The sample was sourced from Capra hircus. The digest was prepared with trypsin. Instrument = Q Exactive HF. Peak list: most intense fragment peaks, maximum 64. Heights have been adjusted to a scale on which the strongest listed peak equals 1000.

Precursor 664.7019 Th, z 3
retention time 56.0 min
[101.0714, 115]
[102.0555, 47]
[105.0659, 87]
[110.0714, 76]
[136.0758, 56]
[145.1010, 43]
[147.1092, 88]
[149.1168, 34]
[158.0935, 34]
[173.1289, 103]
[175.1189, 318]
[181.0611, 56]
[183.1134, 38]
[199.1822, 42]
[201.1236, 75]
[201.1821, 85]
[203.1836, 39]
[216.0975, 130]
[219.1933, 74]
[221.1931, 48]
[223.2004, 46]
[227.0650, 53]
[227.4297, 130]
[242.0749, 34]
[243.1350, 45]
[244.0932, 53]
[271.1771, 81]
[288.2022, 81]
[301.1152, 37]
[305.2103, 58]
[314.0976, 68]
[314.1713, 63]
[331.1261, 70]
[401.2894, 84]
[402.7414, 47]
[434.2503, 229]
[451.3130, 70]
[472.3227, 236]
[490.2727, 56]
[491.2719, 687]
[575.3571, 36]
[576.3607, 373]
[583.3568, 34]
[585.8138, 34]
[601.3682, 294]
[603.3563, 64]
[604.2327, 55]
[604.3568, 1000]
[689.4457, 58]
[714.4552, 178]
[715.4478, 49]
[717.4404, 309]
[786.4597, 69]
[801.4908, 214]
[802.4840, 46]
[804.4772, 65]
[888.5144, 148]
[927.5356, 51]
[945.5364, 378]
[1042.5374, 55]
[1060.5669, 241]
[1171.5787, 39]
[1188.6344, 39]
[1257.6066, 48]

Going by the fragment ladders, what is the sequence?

The precursor is at m/z 664.7019, its charge is 3+, and its neutral mass is 1991.084 Da.

The y ladder begins at 19.018 (water plus a proton) and is read from the C-terminus:
y1 175.1189: +156.1011 = R
y2 288.2022: +113.0833 = L/I
y3 401.2894: +113.0872 = L/I
y4 472.3227: +71.0333 = A
y5 601.3682: +129.0455 = E
y6 714.4552: +113.0870 = L/I
y7 801.4908: +87.0356 = S
y8 888.5144: +87.0236 = S
y9 945.5364: +57.0220 = G
y10 1060.5669: +115.0305 = D
y11 1188.6344: +128.0675 = Q
Intact peptide (MH+) less the final y ion: 803.46 = a stretch that the mass alone does not identify

b ladder as read from the N-terminus, with a proton (1.007) as the base:
b1 434.2503: +433.2430 = E with the terminal +304.21
b2 491.2719: +57.0216 = G
b3 604.3568: +113.0849 = L/I
b4 717.4404: +113.0836 = L/I
b5 804.4772: +87.0368 = S

Peptide: [+304.2054]-EGLISQDGSSLEALLR | calculated mass: 1991.084 Da. Telling L from I takes more than these masses.

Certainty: confident
Fragment matches: imm Q at 101.07 | imm E at 102.06 | y1-NH3 at 158.09 | int IS-CO at 173.13 | y1 at 175.12 | int IS-H2O at 183.11 | int IS at 201.12 | int SQ at 216.10 | int LE at 243.14 | int QD at 244.09 | y2-NH3 at 271.18 | y2 at 288.20 | int QDG at 301.12 | tag ion at 305.21 | int LEA at 314.17 | int SQD at 331.13 | y3 at 401.29 | b1 at 434.25 | y4 at 472.32 | b2 at 491.27 | a3 at 576.36 | y5-H2O at 583.36 | y11-H2O++ at 585.81 | y5 at 601.37 | b3 at 604.36 | a4 at 689.45 | y6 at 714.46 | b4 at 717.44 | b5-H2O at 786.46 | y7 at 801.49 | b5 at 804.48 | y8 at 888.51 | y9-H2O at 927.54 | y9 at 945.54 | y10-H2O at 1042.54 | y10 at 1060.57 | y11-NH3 at 1171.58 | y11 at 1188.63